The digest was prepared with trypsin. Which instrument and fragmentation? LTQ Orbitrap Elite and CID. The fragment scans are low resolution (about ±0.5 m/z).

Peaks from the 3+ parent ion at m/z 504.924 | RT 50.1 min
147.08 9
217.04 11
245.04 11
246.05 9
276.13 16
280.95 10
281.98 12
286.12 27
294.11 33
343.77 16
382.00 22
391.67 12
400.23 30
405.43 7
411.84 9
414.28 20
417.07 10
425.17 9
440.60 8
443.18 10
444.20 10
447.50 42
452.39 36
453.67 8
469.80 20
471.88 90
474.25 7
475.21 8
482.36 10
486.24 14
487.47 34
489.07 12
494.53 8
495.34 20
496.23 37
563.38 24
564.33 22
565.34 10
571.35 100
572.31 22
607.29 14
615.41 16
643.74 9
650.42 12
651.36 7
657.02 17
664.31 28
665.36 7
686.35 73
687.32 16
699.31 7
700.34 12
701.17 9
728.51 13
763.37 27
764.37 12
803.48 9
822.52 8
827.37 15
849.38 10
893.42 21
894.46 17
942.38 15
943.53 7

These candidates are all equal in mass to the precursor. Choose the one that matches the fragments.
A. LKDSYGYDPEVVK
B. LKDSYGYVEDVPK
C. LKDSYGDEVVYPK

Final answer: A, LKDSYGYDPEVVK. The counts of b and y ions that match are 18 for A, 13 for B and 8 for C.

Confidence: confident
Fragment matches: 147.08 [y1], 474.25 [y4], 571.35 [y5], 686.35 [y6], 343.77 [y6^2], 849.38 [y7], 425.17 [y7^2], 453.67 [y8^2], 700.34 [y12^2], 607.29 [b5], 664.31 [b6], 827.37 [b7], 414.28 [b7^2], 942.38 [b8], 471.88 [b8^2], 405.43 [b7-H2O^2], 572.31 [y5+i], 665.36 [b6+i], 687.32 [y6+i], 943.53 [b8+i]